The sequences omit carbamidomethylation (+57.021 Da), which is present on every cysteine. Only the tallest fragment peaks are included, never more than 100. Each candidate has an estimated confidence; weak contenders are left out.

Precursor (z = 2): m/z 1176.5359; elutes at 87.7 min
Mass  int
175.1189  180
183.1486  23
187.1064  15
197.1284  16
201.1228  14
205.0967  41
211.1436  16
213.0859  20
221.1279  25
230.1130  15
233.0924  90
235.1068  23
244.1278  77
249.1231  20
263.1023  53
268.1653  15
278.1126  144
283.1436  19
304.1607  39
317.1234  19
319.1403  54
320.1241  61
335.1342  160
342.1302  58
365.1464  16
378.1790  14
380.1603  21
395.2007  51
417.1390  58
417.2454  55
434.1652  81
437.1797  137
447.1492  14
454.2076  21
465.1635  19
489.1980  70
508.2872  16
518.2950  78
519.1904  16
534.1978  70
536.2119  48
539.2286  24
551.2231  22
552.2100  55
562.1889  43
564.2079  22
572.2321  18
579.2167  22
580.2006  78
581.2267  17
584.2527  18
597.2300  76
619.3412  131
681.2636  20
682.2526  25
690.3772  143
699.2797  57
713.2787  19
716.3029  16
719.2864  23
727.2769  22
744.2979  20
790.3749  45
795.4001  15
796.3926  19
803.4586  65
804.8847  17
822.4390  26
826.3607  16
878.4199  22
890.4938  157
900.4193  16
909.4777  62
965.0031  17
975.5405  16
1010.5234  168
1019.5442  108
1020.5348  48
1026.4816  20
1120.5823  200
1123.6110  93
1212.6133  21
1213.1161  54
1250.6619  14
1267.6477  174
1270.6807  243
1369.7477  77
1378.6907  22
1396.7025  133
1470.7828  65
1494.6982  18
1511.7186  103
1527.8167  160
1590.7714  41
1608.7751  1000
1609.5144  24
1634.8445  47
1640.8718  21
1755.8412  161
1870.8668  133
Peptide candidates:
  YNGFDFPDEFTESLATTLER | 99%
Mods: none
Theoretical neutral mass: 2351.0594 Da
Mass error: -0.9 ppm
Matched intensity: 63%
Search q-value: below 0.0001
Protein: Phosphoglycerate mutase (PGAM_6, B7FU06)
Location: 166-185
Ions assigned:
m/z 175.1189: y1
m/z 201.1228: int. SL
m/z 205.0967: int. GF
m/z 213.0859: int. PD
m/z 221.1279: int. FT-CO
m/z 235.1068: int. FD-CO
m/z 249.1231: int. FT
m/z 263.1023: int. FD
m/z 278.1126: b2
m/z 304.1607: y2
m/z 317.1234: b3-H2O
m/z 319.1403: int. NGF
m/z 320.1241: int. GFD
m/z 335.1342: b3
m/z 342.1302: int. PDE
m/z 417.2454: y3
m/z 434.1652: int. NGFD
m/z 489.1980: int. FPDE
m/z 518.2950: y4
m/z 579.2167: b5-H2O
m/z 580.2006: b5-NH3
m/z 597.2300: b5
m/z 619.3412: y5
m/z 690.3772: y6
m/z 716.3029: a6
m/z 719.2864: int. PDEFTE
m/z 727.2769: b6-NH3
m/z 744.2979: b6
m/z 803.4586: y7
m/z 804.8847: y14^2
m/z 878.4199: y15^2
m/z 890.4938: y8
m/z 1019.5442: y9
m/z 1120.5823: y10
m/z 1267.6477: y11
m/z 1378.6907: y12-H2O
m/z 1396.7025: y12
m/z 1494.6982: y13-NH3
m/z 1511.7186: y13
m/z 1590.7714: y14-H2O
m/z 1608.7751: y14
m/z 1755.8412: y15
m/z 1870.8668: y16

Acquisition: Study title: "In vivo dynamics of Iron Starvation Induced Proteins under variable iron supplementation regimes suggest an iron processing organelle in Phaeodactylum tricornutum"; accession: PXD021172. Organism: Phaeodactylum tricornutum. Conditions of this sample: material: cells. Protein cleavage by trypsin. The measurements were made on Q Exactive Plus.